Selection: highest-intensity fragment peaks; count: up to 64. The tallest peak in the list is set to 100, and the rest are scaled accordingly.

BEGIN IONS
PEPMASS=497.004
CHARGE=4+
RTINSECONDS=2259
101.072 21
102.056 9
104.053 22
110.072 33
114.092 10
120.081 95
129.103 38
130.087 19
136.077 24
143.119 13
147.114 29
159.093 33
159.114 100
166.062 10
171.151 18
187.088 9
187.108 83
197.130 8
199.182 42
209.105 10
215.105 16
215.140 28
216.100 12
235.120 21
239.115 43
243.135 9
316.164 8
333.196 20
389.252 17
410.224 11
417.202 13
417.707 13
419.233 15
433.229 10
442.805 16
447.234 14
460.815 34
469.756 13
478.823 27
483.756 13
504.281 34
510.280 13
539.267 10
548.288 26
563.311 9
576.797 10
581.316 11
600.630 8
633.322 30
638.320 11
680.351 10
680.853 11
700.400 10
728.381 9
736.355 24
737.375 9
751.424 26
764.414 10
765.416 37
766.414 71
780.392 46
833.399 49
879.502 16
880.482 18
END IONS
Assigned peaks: y1 (147.114), y2 (333.196), y3 (447.234), y4 (548.288), y6 (736.355), y7 (833.399), y7^2+ (417.202), y16^3+ (633.322), b2 (187.108), b10^2+ (576.797), y1-H2O (129.103), y1-NH3 (130.087), y2-NH3 (316.164), a2 (159.114), HA internal (209.105), TN internal (216.100), PH internal (235.120), TH internal (239.115), FKPH internal (510.280), imm. M (104.053), imm. H (110.072), imm. F (120.081), imm. W (159.093), y7^2+ isotope (417.707)
Sequences that fit:
* SVTHAFKPHFPGMTNWK: very high, 99%
Modified residues: none | Molecular formula: C93H133N25O22S | Calculated mass: 1983.9778 Da | Bonds covered: 8 of 16 | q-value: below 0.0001 | Observed mass: 1983.987 Da | Order taken from the database: T3-F10, G12-M13

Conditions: The sample material stems from Saccharomyces cerevisiae. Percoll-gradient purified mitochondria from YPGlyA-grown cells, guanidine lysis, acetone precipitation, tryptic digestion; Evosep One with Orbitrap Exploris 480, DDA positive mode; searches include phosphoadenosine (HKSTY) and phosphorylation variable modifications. Protease for the digest: trypsin. Method used for fragmentation: HCD.